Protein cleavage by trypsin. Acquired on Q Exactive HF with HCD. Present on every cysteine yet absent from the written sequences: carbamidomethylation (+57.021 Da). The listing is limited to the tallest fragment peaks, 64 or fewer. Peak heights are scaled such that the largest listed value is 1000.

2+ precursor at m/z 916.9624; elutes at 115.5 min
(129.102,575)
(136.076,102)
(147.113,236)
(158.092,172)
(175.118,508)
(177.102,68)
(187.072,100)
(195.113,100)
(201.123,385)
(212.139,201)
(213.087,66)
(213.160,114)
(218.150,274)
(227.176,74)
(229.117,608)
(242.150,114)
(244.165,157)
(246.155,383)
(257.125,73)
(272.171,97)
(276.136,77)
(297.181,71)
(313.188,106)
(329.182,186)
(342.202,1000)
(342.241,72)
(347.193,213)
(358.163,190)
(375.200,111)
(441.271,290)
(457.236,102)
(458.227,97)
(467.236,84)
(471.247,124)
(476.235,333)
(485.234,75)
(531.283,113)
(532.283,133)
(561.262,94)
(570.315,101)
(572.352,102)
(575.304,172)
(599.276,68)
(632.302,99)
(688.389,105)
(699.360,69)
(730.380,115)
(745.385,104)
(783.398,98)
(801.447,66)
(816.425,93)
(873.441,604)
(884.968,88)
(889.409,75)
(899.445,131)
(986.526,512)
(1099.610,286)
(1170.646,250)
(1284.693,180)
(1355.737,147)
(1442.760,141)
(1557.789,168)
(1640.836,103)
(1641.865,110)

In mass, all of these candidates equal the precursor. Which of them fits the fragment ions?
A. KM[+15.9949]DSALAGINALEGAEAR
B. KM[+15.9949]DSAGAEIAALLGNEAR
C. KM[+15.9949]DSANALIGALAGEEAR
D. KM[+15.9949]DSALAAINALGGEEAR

Option C. Matches (b and y ions) = 11 for A, 8 for B, 16 for C and 9 for D.

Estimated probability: 0.99
Fragment matches: {"y1-NH3": 158.092, "y1": 175.118, "b2-CH4SO": 212.139, "int IGA": 242.150, "y2": 246.155, "int ANA": 257.125, "b2": 276.136, "int GALA": 313.188, "y3": 375.200, "b5-CH4SO": 485.234, "y5": 561.262, "b6-CH4SO": 599.276, "y6": 632.302, "y7": 745.385, "b8-CH4SO": 783.398, "y8": 816.425, "y9": 873.441, "parent-CH4SO²⁺": 884.968, "y10": 986.526, "y11": 1099.610, "y12": 1170.646, "y13": 1284.693, "y14": 1355.737, "y15": 1442.760, "y16": 1557.789}